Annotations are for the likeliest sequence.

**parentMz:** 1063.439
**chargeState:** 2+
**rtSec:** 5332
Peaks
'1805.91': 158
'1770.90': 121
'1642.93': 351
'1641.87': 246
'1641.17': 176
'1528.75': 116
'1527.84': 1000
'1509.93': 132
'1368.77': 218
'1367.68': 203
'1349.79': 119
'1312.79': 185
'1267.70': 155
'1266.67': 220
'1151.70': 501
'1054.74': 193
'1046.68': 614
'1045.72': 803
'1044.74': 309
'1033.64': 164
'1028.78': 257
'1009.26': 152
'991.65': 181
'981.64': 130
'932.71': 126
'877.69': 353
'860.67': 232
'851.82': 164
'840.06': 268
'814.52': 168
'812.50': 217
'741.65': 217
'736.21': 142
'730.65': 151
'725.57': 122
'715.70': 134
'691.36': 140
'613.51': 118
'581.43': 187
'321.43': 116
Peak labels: 321.43 is y3 +SSK, 613.51 is y5 +EY, 814.52 is y7 +SN, 1151.70 is y9 +C(+71.04)Y, 1266.67 is y10 +D, 1367.68 is y11 +T, 1527.84 is y12 +C(+57.02), 877.69 is y14^2 +LL, 860.67 is b7, 1312.79 is b10 +DC(+71.04)Y, 1642.93 is b13 +SNE, 1805.91 is b14 +Y, 1349.79 is y11-H2O, 932.71 is y15-H2O^2, 581.43 is b5-H2O, 741.65 is b6-H2O, 1054.74 is precursor-H2O^2, 1267.70 is y10 13C, 1368.77 is y11 13C, 1528.75 is y12 13C
Best hit: EDQLLC(+57.02)TDC(+71.04)YSNEYSSK
Est. probability: 70%
Precursor neutral mass: 2124.863 Da

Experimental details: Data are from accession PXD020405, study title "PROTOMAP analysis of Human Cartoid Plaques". Taxon: Homo sapiens. Recorded for this sample: material: carotid atherosclerotic plaque tissue; clinical group: carotid atherosclerosis; method: SDS-PAGE in-gel tryptic digest, label-free LC-MS/MS; fraction: gel band 16. Cleaved with trypsin. The data were collected using CID fragmentation. Fragment masses are of low resolution, good to about 0.5 m/z.